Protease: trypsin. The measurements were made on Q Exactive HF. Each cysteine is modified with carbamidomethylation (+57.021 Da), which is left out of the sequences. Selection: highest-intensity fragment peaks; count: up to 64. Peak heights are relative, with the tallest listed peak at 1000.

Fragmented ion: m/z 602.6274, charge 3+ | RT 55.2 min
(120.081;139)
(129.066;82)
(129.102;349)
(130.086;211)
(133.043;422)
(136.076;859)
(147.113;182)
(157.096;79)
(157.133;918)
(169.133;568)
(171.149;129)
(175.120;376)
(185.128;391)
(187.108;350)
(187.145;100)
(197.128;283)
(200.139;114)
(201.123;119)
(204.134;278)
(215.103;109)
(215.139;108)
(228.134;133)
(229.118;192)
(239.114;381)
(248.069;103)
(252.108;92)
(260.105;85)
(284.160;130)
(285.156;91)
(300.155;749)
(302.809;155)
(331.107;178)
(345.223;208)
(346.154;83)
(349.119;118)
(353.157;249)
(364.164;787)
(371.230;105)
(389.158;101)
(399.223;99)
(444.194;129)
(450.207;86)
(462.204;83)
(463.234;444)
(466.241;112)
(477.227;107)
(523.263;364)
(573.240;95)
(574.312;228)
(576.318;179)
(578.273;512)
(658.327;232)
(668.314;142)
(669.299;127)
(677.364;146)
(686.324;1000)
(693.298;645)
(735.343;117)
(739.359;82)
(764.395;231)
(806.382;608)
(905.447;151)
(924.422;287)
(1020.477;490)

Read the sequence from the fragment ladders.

The 3+ precursor ion, m/z 602.6274, has neutral mass 1804.860 Da.

From a start of water plus a proton (19.018), the y ions read from the C-terminal end:
y1 147.113: +128.095 = K
y2 204.134: +57.021 = G
y3 364.164: +160.030 = C(+57.02)
y4 463.234: +99.070 = V
y5 576.318: +113.084 = L/I
y6 677.364: +101.046 = T
y7 764.395: +87.031 = S
y8 924.422: +160.027 = C(+57.02)
From the final y ion to the full peptide (MH+): 881.45 = residues left unassigned

In the b series, reading runs from the N-terminus and begins at a proton (1.007):
b2 239.114: +238.107 = a gap that may be H + T (this step gives no order)
b3 353.157: +114.043 = N
b4 466.241: +113.084 = L/I
b5 523.263: +57.022 = G
b6 686.324: +163.061 = Y

From b 686.324, y 924.422 and the neutral mass: 196.13 = a gap that may be P + V (this step gives no order)

Result: (238.107 Da)NLGY(196.13 Da)CSTLVCGK, incomplete where a mass is shown. L is written for L/I.

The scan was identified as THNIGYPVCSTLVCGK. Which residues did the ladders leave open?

238.107 = TH (calculated 238.107)
196.13 = PV (calculated 196.121)
Whole peptide: calculated 1804.860 Da, measured 1804.860.

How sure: 99%
Marked peaks: {"147.113": "y1", "204.134": "y2", "364.164": "y3", "463.234": "y4", "576.318": "y5", "677.364": "y6", "764.395": "y7", "924.422": "y8", "239.114": "b2", "353.157": "b3", "466.241": "b4", "523.263": "b5", "686.324": "b6", "129.102": "y1-H2O", "130.086": "y1-NH3", "187.108": "y2-NH3", "346.154": "y3-H2O", "668.314": "b6-H2O", "669.299": "b6-NH3", "658.327": "a6", "285.156": "NIG internal", "331.107": "CST-H2O internal", "349.119": "CST internal", "444.194": "PVCS internal", "462.204": "CSTL internal", "133.043": "imm(C(cam))", "136.076": "imm(Y)"}